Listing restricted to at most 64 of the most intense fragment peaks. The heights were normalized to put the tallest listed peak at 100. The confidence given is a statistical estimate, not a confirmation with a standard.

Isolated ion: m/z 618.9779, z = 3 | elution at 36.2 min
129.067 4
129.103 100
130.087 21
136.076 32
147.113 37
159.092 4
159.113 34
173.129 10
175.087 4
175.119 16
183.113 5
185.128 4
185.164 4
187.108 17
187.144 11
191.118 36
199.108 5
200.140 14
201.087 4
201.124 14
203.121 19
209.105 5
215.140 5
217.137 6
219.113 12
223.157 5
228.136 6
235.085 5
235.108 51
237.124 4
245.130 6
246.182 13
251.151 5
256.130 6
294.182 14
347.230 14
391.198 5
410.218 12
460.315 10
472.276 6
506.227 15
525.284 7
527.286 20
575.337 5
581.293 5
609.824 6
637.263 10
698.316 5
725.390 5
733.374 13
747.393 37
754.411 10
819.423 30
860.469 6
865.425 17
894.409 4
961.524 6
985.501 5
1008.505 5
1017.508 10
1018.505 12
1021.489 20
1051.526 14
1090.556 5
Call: DFKDMKETLGDDITVK
Chance of being right: 99%
PTMs: none; Chemical formula: C80H131N19O29S; Error: +2.0 ppm; Cleavages seen: 12 of 15; Protein match: Signal peptide peptidase-like 2A (Sppl2a, Q9JJF9); Protein positions: 147-162
What each peak is: 129.103 -> y1-H2O; 235.108 -> a2; 147.113 -> y1; 747.393 -> y7; 130.087 -> y1-NH3; 506.227 -> b4; 347.230 -> y3; 246.182 -> y2; 460.315 -> y4; 637.263 -> b5; 860.469 -> y8; 609.824 -> y11++; 961.524 -> y9; 472.276 -> internal KETL; 391.198 -> b3; 575.337 -> y5; 698.316 -> b12++; 1090.556 -> y10; 894.409 -> b7

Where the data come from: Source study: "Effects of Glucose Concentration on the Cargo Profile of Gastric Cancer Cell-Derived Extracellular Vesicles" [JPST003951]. This sample is of Mus musculus origin. Sample details: strain: GAN-KP gastric cancer cells; material: extracellular vesicles from conditioned medium. The sample was digested using trypsin. MS instrument: Q Exactive.